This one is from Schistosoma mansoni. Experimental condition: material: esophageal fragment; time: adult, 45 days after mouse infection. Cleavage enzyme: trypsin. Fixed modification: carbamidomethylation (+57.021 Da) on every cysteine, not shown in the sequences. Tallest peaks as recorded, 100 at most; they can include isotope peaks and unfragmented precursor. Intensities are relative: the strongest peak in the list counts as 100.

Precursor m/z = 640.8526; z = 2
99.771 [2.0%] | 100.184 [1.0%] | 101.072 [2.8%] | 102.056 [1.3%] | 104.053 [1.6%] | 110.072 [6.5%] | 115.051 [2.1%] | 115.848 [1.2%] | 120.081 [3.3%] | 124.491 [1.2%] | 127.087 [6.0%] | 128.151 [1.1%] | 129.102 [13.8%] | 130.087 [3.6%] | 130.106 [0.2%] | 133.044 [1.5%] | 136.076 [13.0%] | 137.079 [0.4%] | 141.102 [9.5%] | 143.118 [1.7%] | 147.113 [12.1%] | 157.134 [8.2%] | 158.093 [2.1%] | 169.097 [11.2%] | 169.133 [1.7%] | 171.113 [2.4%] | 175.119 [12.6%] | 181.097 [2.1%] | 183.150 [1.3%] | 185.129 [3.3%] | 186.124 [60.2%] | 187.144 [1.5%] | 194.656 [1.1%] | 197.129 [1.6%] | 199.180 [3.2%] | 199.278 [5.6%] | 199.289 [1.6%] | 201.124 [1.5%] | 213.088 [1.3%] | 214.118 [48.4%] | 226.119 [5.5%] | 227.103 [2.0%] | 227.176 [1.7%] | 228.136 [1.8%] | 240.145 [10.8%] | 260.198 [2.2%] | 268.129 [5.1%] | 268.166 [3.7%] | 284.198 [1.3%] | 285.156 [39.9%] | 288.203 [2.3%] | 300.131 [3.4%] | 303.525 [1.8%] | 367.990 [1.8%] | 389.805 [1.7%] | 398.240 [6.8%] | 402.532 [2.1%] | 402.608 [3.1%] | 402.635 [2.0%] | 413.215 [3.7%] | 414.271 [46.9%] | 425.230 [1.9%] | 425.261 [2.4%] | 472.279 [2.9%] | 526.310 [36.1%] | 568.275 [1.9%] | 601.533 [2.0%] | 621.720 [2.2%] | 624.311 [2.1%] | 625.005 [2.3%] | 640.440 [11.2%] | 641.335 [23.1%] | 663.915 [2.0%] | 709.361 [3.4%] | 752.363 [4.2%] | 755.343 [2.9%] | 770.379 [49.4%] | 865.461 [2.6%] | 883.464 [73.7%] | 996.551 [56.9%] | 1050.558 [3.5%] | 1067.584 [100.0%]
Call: NVALLEDTHLR (prob. 99%)
Molecular formula: C55H93N17O18
Theoretical neutral mass: 1279.6884 Da
Precursor mass error: +1.7 ppm
Protein match: Fragile X related 2, frx2 (A0A3Q0KCP9)
Peaks accounted for:
immonium E	102.056
immonium H	110.072
int VA-28	143.118
int AL-28	157.134
y1-17	158.093
int VA	171.113
y1	175.119
int AL	185.129
a2	186.124
int LL-28	199.180
b2	214.118
int LL	227.176
b3-17	268.129
int VAL	284.198
b3	285.156
y2	288.203
b4	398.240
y3	425.261
y4	526.310
y5-17	624.311
y6-18	752.363
y6	770.379
y7-18	865.461
y7	883.464
y8	996.551
y9-17	1050.558
y9	1067.584